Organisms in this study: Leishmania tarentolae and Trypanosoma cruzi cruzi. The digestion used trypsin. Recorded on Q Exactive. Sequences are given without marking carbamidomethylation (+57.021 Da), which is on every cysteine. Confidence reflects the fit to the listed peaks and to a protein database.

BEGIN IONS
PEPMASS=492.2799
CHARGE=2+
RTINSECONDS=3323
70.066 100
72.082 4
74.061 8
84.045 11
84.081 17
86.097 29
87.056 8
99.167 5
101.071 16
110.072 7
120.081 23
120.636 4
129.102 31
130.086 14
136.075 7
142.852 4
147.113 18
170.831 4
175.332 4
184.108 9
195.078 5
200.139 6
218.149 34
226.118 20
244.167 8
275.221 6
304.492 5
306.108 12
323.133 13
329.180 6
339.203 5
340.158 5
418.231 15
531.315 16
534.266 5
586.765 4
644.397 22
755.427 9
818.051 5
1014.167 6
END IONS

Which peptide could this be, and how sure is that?
NPQLLAEAK
Chance of being right: 99%

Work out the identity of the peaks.
70.066  imm. P
218.149  y2
129.102  y1-H2O
86.097  imm. L/I
644.397  y6
226.118  internal-PQ
147.113  y1
84.081  imm. K-NH3
531.315  y5
101.071  imm. Q
418.231  y4
130.086  y1-NH3
323.133  b3-NH3
84.045  imm. E-H2O
184.108  a2
755.427  y7-NH3
87.056  a1
329.180  y3-H2O
200.139  y2-H2O
340.158  b3
195.078  b2-NH3
339.203  internal-PQL

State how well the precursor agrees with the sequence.
The error is +0.5 ppm, given a calculated m/z of 492.2796.